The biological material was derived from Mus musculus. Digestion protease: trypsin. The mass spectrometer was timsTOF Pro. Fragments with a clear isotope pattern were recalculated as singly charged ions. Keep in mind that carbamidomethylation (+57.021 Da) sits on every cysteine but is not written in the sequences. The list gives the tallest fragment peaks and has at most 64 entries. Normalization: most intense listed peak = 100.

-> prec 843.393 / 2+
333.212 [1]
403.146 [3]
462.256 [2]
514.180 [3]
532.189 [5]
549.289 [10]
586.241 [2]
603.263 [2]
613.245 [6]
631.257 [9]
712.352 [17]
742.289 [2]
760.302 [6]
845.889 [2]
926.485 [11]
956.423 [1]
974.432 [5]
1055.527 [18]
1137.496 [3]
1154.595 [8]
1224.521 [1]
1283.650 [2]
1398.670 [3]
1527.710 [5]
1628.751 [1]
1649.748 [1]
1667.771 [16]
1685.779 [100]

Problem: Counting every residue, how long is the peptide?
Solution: 14 residues long.

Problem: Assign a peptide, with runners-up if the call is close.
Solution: GTEDEVEK[hydroxyisobutyryl]YSESVK - 0.90

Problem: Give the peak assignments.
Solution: 333.212 is y3, 403.146 is b4, 462.256 is y4, 514.180 is b5-18, 532.189 is b5, 549.289 is y5, 603.263 is a6, 613.245 is b6-18, 631.257 is b6, 712.352 is y6, 742.289 is b7-18, 760.302 is b7, 926.485 is y7, 956.423 is b8-18, 974.432 is b8, 1055.527 is y8, 1137.496 is b9, 1154.595 is y9, 1224.521 is b10, 1398.670 is y11, 1527.710 is y12, 1628.751 is y13, 1685.779 is precursor